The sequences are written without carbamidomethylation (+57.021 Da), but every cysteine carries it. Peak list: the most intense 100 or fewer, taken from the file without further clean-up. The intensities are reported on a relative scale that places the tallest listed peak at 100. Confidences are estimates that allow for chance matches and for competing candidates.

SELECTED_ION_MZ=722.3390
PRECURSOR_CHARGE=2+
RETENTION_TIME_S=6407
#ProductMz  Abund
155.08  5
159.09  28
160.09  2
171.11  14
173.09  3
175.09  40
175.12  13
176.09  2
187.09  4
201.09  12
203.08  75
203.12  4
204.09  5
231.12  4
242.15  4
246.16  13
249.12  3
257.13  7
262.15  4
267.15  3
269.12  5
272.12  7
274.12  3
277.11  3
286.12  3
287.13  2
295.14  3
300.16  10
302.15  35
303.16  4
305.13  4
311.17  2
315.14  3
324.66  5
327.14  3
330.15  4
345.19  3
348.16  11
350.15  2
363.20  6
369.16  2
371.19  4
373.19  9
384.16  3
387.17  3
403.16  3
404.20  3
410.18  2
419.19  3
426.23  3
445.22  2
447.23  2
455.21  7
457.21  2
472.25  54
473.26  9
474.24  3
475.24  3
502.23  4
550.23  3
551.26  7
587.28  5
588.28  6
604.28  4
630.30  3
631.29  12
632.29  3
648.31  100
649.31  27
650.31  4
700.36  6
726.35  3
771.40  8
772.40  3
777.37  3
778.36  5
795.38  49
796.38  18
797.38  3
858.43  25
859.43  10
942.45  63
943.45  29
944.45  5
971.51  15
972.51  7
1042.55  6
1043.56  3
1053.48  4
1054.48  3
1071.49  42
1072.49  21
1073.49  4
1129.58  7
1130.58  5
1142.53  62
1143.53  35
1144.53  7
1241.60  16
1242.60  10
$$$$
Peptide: AMVAEFFPGMTSR
Estimated probability: 0.99
Also possible: nothing close
Modified residues: none; Molecular formula: C64H98N16O18S2; Calculated monoisotopic mass: 1442.6686 Da; Intensity explained: 72%; Backbone bonds with an ion: 10 of 12; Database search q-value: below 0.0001; Protein: Glutamate synthase [NADPH] large chain (gltB, Q5LLZ6); Position in protein: 762-774; Order not shown by the fragments: A1-M2, G9-M10
Explained peaks:
175.12: y1
262.15: y2
363.20: y3
551.26: y5
648.31: y6
324.66: y6++
795.38: y7
942.45: y8
1071.49: y9
1142.53: y10
1241.60: y11
203.08: b2
302.15: b3
373.19: b4
502.23: b5
630.30: y6-H2O
777.37: y7-H2O
1053.48: y9-H2O
631.29: b6-H2O
778.36: b7-H2O
175.09: a2
345.19: a4
474.24: a5
155.08: int PG
171.11: int VA
173.09: int AE-CO
201.09: int AE
203.12: int MV-CO
231.12: int MV
267.15: int FF-CO
286.12: int PGM
295.14: int FF
300.16: int VAE
330.15: int AEF-H2O
348.16: int AEF
387.17: int PGMT
447.23: int VAEF
176.09: a2 M+1
204.09: b2 M+1
632.29: b6-H2O M+1
649.31: y6 M+1
650.31: y6 M+2
796.38: y7 M+1
797.38: y7 M+2
943.45: y8 M+1
944.45: y8 M+2
1054.48: y9-H2O M+1
1072.49: y9 M+1
1073.49: y9 M+2
1143.53: y10 M+1
1144.53: y10 M+2
1242.60: y11 M+1

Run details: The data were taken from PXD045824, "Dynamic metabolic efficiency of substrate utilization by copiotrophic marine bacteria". The study covers Alteromonas macleodii and Ruegeria pomeroyi DSS-3. Sample conditions: strain: DSS-3; material: cells; medium: glucose + acetate. Proteins were cut into peptides with trypsin. Data were collected on Orbitrap Fusion.